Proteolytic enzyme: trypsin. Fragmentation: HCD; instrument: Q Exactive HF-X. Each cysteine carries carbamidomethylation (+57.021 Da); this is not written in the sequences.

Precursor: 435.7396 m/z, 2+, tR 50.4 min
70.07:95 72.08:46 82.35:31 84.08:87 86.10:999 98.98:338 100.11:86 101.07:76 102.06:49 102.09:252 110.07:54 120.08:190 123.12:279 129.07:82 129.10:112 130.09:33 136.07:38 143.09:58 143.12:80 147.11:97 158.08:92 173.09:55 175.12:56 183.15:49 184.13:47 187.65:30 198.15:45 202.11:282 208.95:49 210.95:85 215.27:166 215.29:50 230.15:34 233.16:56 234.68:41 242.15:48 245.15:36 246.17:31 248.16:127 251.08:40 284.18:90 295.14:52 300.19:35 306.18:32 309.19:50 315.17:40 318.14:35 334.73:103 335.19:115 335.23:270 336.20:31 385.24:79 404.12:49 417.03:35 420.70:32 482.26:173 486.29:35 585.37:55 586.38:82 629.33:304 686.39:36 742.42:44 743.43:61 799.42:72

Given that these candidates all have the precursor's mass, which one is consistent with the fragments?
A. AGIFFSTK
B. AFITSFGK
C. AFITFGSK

Option A, AGIFFSTK. The b and y ions that match come to 8 for A, 2 for B and 2 for C.

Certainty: 99%
Fragment ions:
- 147.11: y1
- 248.16: y2
- 335.19: y3
- 482.26: y4
- 629.33: y5
- 315.17: y5^2
- 129.07: b2
- 242.15: b3
- 129.10: y1-H2O
- 130.09: y1-NH3
- 230.15: y2-H2O
- 101.07: a2
- 84.08: immonium K-NH3
- 86.10: immonium L/I
- 120.08: immonium F